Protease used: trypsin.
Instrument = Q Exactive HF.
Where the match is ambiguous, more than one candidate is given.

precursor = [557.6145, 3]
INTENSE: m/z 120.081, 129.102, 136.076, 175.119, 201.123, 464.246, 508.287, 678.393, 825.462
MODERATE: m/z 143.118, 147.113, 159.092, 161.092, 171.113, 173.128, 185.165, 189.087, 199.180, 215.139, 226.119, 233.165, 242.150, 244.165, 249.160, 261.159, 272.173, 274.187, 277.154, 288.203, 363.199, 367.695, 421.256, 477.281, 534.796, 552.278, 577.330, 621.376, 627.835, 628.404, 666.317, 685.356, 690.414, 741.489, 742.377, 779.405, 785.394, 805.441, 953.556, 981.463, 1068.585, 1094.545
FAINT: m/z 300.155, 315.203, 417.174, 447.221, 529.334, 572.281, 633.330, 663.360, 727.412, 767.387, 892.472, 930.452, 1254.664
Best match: TSNNWDKFGISFVR (prob. 0.99)
Modified residues: none
Theoretical neutral mass: 1669.8213 Da
Precursor mass error: +0.2 ppm
Share of listed intensity explained: 53%
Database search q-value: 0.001
Peak annotations: immonium F at 120.081, internal GI-CO at 143.118, immonium W at 159.092, a2 at 161.092, internal GI at 171.113, internal IS-CO at 173.128, y1 at 175.119, b2 at 189.087, internal IS at 201.123, y2 at 274.187, b4 at 417.174, y3 at 421.256, y8^2 at 477.281, y4 at 508.287, y9^2 at 534.796, y5 at 621.376, y10^2 at 627.835, y6 at 678.393, y13^2 at 785.394, y7 at 825.462, y8 at 953.556, y9 at 1068.585, y10 at 1254.664